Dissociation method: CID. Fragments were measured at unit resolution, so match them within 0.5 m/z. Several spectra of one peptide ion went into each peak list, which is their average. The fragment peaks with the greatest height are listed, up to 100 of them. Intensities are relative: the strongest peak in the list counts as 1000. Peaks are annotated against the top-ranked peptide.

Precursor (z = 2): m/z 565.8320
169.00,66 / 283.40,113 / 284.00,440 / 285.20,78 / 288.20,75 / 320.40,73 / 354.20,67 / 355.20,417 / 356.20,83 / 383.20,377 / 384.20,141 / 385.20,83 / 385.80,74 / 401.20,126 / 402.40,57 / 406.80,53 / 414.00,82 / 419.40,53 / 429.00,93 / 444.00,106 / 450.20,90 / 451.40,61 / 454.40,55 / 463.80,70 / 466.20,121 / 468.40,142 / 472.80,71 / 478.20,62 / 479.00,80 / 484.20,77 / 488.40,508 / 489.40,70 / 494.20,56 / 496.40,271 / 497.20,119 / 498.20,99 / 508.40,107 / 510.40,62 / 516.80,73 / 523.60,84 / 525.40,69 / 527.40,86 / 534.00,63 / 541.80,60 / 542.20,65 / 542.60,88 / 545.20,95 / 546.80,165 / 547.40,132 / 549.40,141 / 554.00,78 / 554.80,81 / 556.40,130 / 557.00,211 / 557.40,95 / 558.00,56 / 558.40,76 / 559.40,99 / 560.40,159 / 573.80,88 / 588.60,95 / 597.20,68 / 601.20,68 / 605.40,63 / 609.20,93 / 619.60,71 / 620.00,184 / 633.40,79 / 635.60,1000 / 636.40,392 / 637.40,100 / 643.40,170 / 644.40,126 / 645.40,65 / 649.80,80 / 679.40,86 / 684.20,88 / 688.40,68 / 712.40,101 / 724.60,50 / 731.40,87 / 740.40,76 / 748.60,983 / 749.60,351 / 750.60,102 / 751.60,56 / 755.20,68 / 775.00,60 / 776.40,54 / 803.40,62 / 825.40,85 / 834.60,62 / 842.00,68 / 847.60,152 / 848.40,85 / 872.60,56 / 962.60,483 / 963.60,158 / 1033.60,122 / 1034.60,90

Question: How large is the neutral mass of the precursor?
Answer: 1129.649 Da [(m/z − 1.00728) × 2].

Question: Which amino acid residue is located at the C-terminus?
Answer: Arginine, written R.

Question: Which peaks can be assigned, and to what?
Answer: y2 +LR (288.20) | y3 +L (401.20) | y4 +S (488.40) | y5 +F (635.60) | y6 +I (748.60) | y7 +V (847.60) | y8 +D (962.60) | y9 +A (1033.60) | b2 +PA (169.00) | b3 +D (284.00) | b4 +V (383.20) | b5 +I (496.40) | b6 +F (643.40) | b5-H2O (478.20) | b7-H2O (712.40) | a4 (355.20) | parent-H2O^2+ (557.00) | b4 M+1 (384.20) | y4 M+1 (489.40) | b5 M+1 (497.20) | y5 M+1 (636.40) | y6 M+1 (749.60) | y7 M+1 (848.40) | y8 M+1 (963.60) | y9 M+1 (1034.60)

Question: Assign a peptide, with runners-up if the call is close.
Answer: PADVIFSLLR
Posterior probability: 99%
Runners-up: nothing close

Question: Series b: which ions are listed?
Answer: b2, b3, b4, b5 and b6.

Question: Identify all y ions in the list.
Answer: y2, y3, y4, y5, y6, y7, y8 and y9.